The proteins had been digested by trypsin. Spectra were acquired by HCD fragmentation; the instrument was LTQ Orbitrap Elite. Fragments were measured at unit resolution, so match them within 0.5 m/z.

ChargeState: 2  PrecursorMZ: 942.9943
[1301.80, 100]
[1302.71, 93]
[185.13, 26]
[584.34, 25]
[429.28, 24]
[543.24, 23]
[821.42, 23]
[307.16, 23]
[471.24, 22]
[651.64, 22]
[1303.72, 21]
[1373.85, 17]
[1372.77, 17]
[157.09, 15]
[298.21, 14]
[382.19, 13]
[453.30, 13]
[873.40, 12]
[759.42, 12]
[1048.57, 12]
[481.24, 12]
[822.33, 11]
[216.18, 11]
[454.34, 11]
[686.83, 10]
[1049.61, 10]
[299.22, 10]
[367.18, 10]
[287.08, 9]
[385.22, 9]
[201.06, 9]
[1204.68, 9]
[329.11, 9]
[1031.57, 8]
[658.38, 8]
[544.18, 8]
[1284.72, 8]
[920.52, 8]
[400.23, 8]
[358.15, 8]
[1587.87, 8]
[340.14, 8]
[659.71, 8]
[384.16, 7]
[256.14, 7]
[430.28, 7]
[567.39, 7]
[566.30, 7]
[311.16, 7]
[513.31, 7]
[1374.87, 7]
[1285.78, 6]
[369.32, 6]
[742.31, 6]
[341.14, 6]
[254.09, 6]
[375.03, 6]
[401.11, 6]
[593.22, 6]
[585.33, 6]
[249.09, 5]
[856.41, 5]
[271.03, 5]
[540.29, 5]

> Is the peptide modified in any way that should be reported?
None.

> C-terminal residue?
K = lysine.

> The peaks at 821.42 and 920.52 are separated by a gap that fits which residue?
A residue mass of 99.07, that of valine (V), matches the observed gap of 99.10.

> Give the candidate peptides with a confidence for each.
AILSQAPGVQVYDNPGQK (prob. 99%)

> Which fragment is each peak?
429.28 = y4+; 543.24 = y5+; 658.38 = y6+; 821.42 = y7+; 920.52 = y8+; 1048.57 = y9+; 1204.68 = y11+; 1301.80 = y12+; 651.64 = y12++; 1372.77 = y13+; 686.83 = y13++; 1587.87 = y15+; 185.13 = b2+; 298.21 = b3+; 385.22 = b4+; 513.31 = b5+; 584.34 = b6+; 1031.57 = y9-NH3+; 1284.72 = y12-NH3+; 367.18 = b4-H2O+; 566.30 = b6-H2O+; 567.39 = b6-NH3+; 157.09 = a2+; 430.28 = y4+ isotope; 544.18 = y5+ isotope; 585.33 = b6+ isotope; 822.33 = y7+ isotope; 1049.61 = y9+ isotope; 1285.78 = y12-NH3+ isotope; 1302.71 = y12+ isotope; 1373.85 = y13+ isotope

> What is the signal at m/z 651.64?
The peak at m/z 651.64 is y12++: the last 12 residues (PGVQVYDNPGQK), charge 2+.

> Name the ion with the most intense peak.
m/z 1301.80 is assigned as y12+, that is, the last 12 residues (PGVQVYDNPGQK), charge 1+.

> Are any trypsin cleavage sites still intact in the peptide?
Zero.

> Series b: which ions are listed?
b2, b3, b4, b5 and b6.